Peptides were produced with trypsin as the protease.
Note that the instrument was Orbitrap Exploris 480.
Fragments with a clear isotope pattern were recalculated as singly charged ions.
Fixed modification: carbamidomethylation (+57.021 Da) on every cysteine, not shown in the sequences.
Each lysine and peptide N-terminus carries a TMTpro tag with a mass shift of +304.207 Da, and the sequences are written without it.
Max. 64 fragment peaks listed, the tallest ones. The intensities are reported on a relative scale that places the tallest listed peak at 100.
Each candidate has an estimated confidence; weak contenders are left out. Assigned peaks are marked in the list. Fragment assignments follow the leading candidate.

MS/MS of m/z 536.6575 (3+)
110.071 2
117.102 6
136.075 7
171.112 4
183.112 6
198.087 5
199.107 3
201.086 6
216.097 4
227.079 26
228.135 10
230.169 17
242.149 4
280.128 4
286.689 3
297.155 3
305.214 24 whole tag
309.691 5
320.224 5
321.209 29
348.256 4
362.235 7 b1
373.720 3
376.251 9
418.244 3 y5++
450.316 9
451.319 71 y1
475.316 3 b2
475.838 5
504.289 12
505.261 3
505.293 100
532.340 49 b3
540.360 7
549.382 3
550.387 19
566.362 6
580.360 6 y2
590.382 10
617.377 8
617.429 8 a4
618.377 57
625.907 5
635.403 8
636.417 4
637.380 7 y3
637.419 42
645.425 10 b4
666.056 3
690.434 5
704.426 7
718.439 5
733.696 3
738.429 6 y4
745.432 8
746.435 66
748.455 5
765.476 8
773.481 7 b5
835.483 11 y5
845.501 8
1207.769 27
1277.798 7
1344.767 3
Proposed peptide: GIGLQPTGEK (almost certain, 99%)
Mods: only the fixed ones
Chemical formula: C59[13C]14H124N14[15N]4O21
Theoretical neutral mass: 1606.9540 Da
Mass error: -2.0 ppm
Bond coverage: 9 of 9
Cleavage: one end was not made by the enzyme
Order not shown by the fragments: none